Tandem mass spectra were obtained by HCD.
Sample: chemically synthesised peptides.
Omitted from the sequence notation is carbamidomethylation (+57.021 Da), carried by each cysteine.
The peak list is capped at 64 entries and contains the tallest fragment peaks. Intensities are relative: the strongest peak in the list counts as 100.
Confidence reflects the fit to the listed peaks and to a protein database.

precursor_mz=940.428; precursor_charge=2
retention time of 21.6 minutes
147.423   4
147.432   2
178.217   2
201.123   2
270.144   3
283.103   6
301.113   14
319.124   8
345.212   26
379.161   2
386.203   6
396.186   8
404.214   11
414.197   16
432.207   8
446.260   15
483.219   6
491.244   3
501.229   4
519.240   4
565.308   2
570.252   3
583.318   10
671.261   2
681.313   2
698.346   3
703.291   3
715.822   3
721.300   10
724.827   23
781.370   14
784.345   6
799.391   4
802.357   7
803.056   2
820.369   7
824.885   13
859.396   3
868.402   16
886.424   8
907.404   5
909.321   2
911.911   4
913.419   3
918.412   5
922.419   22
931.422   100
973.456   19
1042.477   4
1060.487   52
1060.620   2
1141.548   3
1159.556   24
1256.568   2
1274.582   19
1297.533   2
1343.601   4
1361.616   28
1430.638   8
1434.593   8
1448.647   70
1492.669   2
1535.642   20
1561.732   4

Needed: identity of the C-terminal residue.
Lysine, i.e. K.

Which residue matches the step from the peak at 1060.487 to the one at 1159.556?
A residue mass of 99.068, that of valine (V), matches the observed gap of 99.069.

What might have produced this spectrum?
GSSSISSDVSSSTDHTPTK - high, 99%

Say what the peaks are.
931.422 (p-H2O^2+), 1448.647 (y14), 1060.487 (y10), 1361.616 (y13), 345.212 (y3), 1159.556 (y11), 724.827 (y14^2+), 1535.642 (b16), 1274.582 (y12), 973.456 (y9), 414.197 (b5-H2O), 868.402 (y17^2+), 446.260 (y4), 301.113 (b4-H2O), 781.370 (y15^2+), 824.885 (y16^2+), 404.214 (a5), 583.318 (y5), 721.300 (b8), 1434.593 (b15), 432.207 (b5), 886.424 (y8), 319.124 (b4), 1430.638 (y14-H2O), 802.357 (b9-H2O), 820.369 (b9), 907.404 (b10), 1561.732 (y15), 799.391 (y7), 1343.601 (y13-H2O), 1042.477 (y10-H2O), 911.911 (y18^2+), 519.240 (b6), 501.229 (b6-H2O), 703.291 (b8-H2O), 859.396 (y17-H2O^2+), 698.346 (y6), 715.822 (y14-H2O^2+), 491.244 (a6), 1141.548 (y11-H2O), 1256.568 (y12-H2O), 565.308 (y5-H2O), 681.313 (y13^2+), 1297.533 (b14), 201.123 (int SI)

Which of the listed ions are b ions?
b4, b5, b6, b8, b9, b10, b14, b15 and b16.